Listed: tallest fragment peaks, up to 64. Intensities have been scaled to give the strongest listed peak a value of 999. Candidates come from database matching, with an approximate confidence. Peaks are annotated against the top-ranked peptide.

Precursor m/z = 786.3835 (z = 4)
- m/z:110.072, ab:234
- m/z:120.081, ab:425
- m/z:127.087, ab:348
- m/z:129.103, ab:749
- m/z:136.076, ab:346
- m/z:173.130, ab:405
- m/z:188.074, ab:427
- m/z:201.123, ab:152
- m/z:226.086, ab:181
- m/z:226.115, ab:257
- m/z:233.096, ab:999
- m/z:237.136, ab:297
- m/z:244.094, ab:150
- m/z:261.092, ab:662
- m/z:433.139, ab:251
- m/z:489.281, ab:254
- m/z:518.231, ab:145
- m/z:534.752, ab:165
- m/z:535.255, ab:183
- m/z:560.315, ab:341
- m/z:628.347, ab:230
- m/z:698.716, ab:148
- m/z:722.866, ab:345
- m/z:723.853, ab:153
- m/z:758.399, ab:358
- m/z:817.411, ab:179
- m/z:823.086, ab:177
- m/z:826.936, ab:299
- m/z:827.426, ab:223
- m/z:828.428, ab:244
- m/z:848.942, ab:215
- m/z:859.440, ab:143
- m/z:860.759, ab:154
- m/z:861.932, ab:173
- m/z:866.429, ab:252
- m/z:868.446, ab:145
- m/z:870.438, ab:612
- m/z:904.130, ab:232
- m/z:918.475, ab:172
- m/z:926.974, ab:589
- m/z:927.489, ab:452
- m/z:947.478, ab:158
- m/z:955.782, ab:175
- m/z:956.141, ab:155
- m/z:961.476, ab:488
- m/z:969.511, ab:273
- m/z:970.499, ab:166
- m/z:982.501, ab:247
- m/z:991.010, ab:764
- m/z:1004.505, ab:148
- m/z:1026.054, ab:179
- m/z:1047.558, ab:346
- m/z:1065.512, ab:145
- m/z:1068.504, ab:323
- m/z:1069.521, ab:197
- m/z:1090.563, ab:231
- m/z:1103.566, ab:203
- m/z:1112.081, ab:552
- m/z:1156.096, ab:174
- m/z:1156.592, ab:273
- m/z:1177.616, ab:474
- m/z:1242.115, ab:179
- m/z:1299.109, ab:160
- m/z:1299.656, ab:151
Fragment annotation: 110.072 imm(H) | 173.130 int(LS-CO) | 201.123 int(LS) | 233.096 a2 | 244.094 int(NE) | 261.092 b2 | 433.139 b4 | 698.716 y18³⁺ | 722.866 y12²⁺ | 758.399 y13²⁺ | 826.936 y14²⁺ | 828.428 y21³⁺ | 861.932 y15-NH3²⁺ | 866.429 y22³⁺ | 870.438 y15²⁺ | 904.130 y23³⁺ | 918.475 y16-NH3²⁺ | 926.974 y16²⁺ | 961.476 y25³⁺ | 982.501 y17-NH3²⁺ | 991.010 y17²⁺ | 1004.505 y26³⁺ | 1047.558 y18²⁺ | 1103.566 y19-NH3²⁺ | 1112.081 y19²⁺ | 1156.592 y10-H2O | 1177.616 y20²⁺ | 1242.115 y21²⁺
Interpretation: MEGDLNEMEIQLSHANRQAAEAMK(carb)NLR
Match probability: 0.45
Precursor neutral mass: 3141.505 Da

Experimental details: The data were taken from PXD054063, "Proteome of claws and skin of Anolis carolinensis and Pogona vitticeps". The study's record names Anolis carolinensis and Pogona vitticeps. Experimental condition: material: back skin. Protein cleavage by trypsin. Recorded with HCD fragmentation (instrument: Orbitrap Exploris 480).